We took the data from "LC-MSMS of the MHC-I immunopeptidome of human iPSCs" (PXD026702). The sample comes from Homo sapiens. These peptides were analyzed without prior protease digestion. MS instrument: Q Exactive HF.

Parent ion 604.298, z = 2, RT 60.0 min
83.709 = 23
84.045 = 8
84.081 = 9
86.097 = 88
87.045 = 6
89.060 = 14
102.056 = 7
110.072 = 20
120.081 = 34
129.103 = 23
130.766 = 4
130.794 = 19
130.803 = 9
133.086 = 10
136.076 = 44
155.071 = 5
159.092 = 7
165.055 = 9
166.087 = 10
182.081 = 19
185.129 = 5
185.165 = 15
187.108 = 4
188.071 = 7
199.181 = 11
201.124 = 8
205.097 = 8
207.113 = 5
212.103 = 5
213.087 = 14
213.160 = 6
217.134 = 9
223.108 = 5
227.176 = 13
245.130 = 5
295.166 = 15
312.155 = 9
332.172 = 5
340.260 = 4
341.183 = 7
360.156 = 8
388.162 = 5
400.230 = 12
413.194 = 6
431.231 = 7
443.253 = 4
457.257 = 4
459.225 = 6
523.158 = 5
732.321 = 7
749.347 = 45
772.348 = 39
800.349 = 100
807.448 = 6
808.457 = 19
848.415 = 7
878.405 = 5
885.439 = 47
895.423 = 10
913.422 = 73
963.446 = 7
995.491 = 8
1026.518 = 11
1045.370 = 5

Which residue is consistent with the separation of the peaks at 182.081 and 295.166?
A residue mass of 113.084, that of leucine or isoleucine (L/I), matches the observed gap of 113.085.

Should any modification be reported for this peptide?
No modification to report.

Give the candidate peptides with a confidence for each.
YSHFQHLLY (prob. 99%)

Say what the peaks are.
y1 182.08; y2 295.17; b3 388.16; b6 800.35; b8 1026.52; b7-H2O 895.42; a2 223.11; a6 772.35; internal-LL-CO 199.18; internal-LL 227.18; internal-HFQ 413.19; immonium Q-NH3 84.05; immonium L/I 86.10; immonium H 110.07; immonium F 120.08; immonium Y 136.08

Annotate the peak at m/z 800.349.
m/z 800.349 is identified as b6, representing the first 6 residues (YSHFQH), charge 1+.